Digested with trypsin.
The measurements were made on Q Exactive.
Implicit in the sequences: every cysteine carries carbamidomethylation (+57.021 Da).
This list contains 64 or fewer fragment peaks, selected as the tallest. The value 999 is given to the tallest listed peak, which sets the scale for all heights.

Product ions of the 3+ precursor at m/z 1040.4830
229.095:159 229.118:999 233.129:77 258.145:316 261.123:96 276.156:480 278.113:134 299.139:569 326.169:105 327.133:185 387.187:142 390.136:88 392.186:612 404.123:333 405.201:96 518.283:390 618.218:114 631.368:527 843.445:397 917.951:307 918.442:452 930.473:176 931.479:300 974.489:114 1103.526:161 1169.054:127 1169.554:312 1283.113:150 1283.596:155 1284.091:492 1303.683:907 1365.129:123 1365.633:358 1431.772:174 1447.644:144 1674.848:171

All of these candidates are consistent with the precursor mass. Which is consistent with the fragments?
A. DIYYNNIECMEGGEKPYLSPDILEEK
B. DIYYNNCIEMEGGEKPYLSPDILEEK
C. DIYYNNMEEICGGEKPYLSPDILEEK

C (DIYYNNMEEICGGEKPYLSPDILEEK).

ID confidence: 99%
Marked peaks:
int(NN): 229.095
b(2): 229.118
int(PY-CO): 233.129
y(2)-H2O: 258.145
int(PY): 261.123
y(2): 276.156
int(YN): 278.113
int(YY-CO): 299.139
int(PDI): 326.169
int(YY): 327.133
y(3)-H2O: 387.187
int(MEE): 390.136
b(3): 392.186
int(CGGE): 404.123
y(3): 405.201
y(4): 518.283
y(5): 631.368
y(7): 843.445
y(16)^2: 917.951
y(8): 930.473
y(17)^2: 974.489
y(19)^2: 1103.526
y(20)^2: 1169.054
y(20)^2 M+1: 1169.554
y(22)^2: 1283.113
y(11): 1303.683
y(12): 1431.772
y(15): 1674.848